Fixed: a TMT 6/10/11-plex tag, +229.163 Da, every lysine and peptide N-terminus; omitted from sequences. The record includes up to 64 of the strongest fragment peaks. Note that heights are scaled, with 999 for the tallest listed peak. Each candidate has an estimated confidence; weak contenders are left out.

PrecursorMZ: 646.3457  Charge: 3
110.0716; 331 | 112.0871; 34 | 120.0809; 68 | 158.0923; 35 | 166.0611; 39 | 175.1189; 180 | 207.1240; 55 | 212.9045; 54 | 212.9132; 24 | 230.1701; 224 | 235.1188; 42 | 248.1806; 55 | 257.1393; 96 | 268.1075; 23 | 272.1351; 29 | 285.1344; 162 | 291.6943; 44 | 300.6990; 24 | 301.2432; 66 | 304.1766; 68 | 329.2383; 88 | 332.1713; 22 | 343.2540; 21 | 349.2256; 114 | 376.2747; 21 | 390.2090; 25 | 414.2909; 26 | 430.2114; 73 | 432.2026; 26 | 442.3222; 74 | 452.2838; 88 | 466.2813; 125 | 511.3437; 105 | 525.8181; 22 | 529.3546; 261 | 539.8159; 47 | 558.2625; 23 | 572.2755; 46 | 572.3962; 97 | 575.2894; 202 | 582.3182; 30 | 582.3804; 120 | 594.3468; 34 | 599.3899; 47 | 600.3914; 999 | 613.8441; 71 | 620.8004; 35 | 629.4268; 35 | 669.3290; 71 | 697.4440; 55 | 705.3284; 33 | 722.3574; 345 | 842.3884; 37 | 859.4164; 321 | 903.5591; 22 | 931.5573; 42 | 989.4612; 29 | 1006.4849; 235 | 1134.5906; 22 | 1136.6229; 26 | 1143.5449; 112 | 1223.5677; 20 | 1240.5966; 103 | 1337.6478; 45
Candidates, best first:
1) VLSAPPHFHFGQTNR, probability 99%
Modified residues: only the fixed ones
Share of listed intensity explained: 85%
Bond coverage: 12 of 14
Taxon: Equus caballus
Ion assignments:
110.0716; 331 immonium H | 112.0871; 34 immonium R-NH3 | 120.0809; 68 immonium F | 158.0923; 35 y1-NH3 | 166.0611; 39 ? | 175.1189; 180 y1 | 207.1240; 55 int(PH-CO) | 212.9045; 54 ? | 212.9132; 24 ? | 230.1701; 224 intact tag | 235.1188; 42 int(PH) | 248.1806; 55 ? | 257.1393; 96 int(HF-CO) | 268.1075; 23 ? | 272.1351; 29 y2-NH3 | 285.1344; 162 int(HF) | 291.6943; 44 ? | 300.6990; 24 ? | 301.2432; 66 a1 | 304.1766; 68 ? | 329.2383; 88 b1 | 332.1713; 22 int(PPH) | 343.2540; 21 ? | 349.2256; 114 ? | 376.2747; 21 ? | 390.2090; 25 y3 | 414.2909; 26 ? | 430.2114; 73 y7(2+) | 432.2026; 26 int(FHF) | 442.3222; 74 b2 | 452.2838; 88 ? | 466.2813; 125 b7(2+) | 511.3437; 105 b3-H2O | 525.8181; 22 ? | 529.3546; 261 b3 | 539.8159; 47 b8(2+) | 558.2625; 23 y5-NH3 | 572.2755; 46 y9(2+) | 572.3962; 97 a4 | 575.2894; 202 y5 | 582.3182; 30 ? | 582.3804; 120 b4-H2O | 594.3468; 34 ? | 599.3899; 47 ? | 600.3914; 999 b4 | 613.8441; 71 ? | 620.8004; 35 y10(2+) | 629.4268; 35 ? | 669.3290; 71 y11(2+) | 697.4440; 55 b5 | 705.3284; 33 y6-NH3 | 722.3574; 345 y6 | 842.3884; 37 y7-NH3 | 859.4164; 321 y7 | 903.5591; 22 a7 | 931.5573; 42 b7 | 989.4612; 29 y8-NH3 | 1006.4849; 235 y8 | 1134.5906; 22 ? | 1136.6229; 26 ? | 1143.5449; 112 y9 | 1223.5677; 20 y10-NH3 | 1240.5966; 103 y10 | 1337.6478; 45 y11

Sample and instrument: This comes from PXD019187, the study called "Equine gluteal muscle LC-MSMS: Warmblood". The sample was sourced from Equus caballus. Conditions of this sample: strain: Warmblood; material: gluteus medius muscle; mixed groups: myofibrillar myopathy and control horses in one TMT10 set; extract: RIPA buffer protein extract, tryptic peptides. The protease here was trypsin. Source instrument: Q Exactive HF.